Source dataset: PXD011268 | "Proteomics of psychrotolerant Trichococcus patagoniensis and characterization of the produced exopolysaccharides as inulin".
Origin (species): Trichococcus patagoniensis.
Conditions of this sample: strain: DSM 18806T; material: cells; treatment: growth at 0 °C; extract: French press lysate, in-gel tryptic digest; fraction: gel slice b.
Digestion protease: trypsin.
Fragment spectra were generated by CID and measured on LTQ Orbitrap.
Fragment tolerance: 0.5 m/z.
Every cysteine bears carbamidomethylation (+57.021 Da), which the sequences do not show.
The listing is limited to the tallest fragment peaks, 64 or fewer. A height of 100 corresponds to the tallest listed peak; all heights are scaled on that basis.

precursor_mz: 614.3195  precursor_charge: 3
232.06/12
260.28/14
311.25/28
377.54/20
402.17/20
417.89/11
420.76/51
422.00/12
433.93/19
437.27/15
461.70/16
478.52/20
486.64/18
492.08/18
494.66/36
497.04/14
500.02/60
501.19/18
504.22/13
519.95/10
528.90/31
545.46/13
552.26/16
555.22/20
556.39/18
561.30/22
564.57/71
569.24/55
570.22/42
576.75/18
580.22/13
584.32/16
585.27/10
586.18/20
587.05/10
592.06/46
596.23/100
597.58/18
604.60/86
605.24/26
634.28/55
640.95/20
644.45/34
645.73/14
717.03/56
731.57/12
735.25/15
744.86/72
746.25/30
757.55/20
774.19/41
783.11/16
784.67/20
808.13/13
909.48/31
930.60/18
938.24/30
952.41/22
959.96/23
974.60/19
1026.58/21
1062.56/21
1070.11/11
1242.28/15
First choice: M[Oxidation]QAAHAQLANEVGIPFK
ID confidence: 90%
Mods: oxidation on M1 | Formula: C81H129N23O24S | Bonds covered: 5 of 16 | Source protein: Ribonuclease J (rnj, A0A2T5IRE2) | Position in protein: 392-408 | Species: Trichococcus patagoniensis | Precursor neutral mass: 1839.937 Da | Stretches of unproven order: M1-H5, A6-L8, A9-V12, I14-P15, F16-K17
Peaks accounted for:
- 717.03: b14-H2O²⁺
- 774.19: b15²⁺
- 561.30: y5
- 555.22: b5
- 640.95: b12²⁺
- 974.60: y9
- 504.22: y4